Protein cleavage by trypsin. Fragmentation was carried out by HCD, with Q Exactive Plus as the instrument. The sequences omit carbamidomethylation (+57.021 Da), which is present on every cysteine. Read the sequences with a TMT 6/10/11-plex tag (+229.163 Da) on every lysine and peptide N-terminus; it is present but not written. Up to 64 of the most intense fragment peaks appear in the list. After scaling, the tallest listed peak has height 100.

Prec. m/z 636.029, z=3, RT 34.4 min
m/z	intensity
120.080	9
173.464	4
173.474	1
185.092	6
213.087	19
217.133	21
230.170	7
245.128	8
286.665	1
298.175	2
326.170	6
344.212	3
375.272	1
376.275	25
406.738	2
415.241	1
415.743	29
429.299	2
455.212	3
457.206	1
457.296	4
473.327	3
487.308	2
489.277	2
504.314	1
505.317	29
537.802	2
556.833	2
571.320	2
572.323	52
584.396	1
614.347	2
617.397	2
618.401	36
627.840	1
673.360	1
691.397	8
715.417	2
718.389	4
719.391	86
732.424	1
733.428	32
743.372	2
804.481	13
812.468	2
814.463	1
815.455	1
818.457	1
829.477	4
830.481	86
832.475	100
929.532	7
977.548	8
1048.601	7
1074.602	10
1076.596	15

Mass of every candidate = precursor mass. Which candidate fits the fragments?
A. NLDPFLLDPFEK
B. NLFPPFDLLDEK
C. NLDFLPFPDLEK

Option C.

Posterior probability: 99%
Assignments:
mz,ion
832.48,b5
830.48,y5
719.39,b4
572.32,b3
618.40,y3
733.43,y4
415.74,y5 2+
505.32,y2
376.28,y1
217.13,PF-CO internal
213.09,PD internal
1076.60,b7
804.48,a5
1074.60,y7
120.08,imm. F
977.55,y6
691.40,a4
245.13,PF internal
1048.60,a7
230.17,tag ion
929.53,b6
185.09,PD-CO internal
326.17,PDL internal
457.30,b2
344.21,b1
455.21,PDLE internal
812.47,y5-H2O
487.31,y2-H2O
406.74,y5-H2O 2+
489.28,y6 2+
715.42,y4-H2O
429.30,a2
537.80,y7 2+
814.46,b5-H2O
457.21,PFPD internal
815.46,b5-NH3